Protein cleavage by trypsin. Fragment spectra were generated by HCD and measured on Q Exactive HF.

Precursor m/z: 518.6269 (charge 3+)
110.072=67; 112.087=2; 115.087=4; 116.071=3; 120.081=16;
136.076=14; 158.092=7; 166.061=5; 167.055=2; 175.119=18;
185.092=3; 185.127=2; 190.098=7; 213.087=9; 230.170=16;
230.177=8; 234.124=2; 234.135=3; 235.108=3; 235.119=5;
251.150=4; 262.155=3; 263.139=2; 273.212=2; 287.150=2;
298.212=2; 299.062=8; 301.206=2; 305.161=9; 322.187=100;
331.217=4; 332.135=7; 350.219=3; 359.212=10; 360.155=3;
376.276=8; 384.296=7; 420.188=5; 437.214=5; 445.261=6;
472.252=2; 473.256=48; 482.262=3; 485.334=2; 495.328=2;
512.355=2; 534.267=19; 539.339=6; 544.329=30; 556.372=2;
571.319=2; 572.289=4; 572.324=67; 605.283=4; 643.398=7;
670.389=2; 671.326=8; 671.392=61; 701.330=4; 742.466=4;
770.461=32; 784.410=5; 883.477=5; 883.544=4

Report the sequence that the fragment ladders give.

The precursor appears at m/z 518.6269 with charge 3+; its neutral mass is 1552.859 Da.

The y-ion series, read from the C-terminus, with a start of 19.018 (water plus a proton):
y1 175.119: +156.101 = R
y2 322.187: +147.068 = F
y3 437.214: +115.027 = D
y4 534.267: +97.053 = P
y5 671.326: +137.059 = H
y6 784.410: +113.084 = L/I
y7 883.477: +99.067 = V
The gap from the last y ion to the whole peptide (MH+) is 670.39, which corresponds to an open gap

In the b series, reading runs from the N-terminus and begins at a proton (1.007):
b1 359.212: +358.205 = E with the terminal +229.16
b2 473.256: +114.044 = N
b3 572.324: +99.068 = V
b4 671.392: +99.068 = V
b5 770.461: +99.069 = V
b6 883.544: +113.083 = L/I

Calculated mass 1552.856 Da; matched peptide (tmt)-ENVVVIHPDFR. The ladders do not distinguish L from I.

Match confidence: 0.99
Explained peaks: {"175.12": "y1", "322.19": "y2", "437.21": "y3", "534.27": "y4", "671.33": "y5", "784.41": "y6", "883.48": "y7", "359.21": "b1", "473.26": "b2", "572.32": "b3", "671.39": "b4", "770.46": "b5", "883.54": "b6", "158.09": "y1-NH3", "305.16": "y2-NH3", "420.19": "y3-NH3", "331.22": "a1", "445.26": "a2", "544.33": "a3", "643.40": "a4", "742.47": "a5", "185.09": "internal-PD-CO", "213.09": "internal-PD", "235.12": "internal-HP", "251.15": "internal-IH", "298.21": "internal-VVV", "350.22": "internal-VIH", "360.16": "internal-PDF", "110.07": "imm. H", "112.09": "imm. R-NH3", "120.08": "imm. F", "230.17": "intact tag"}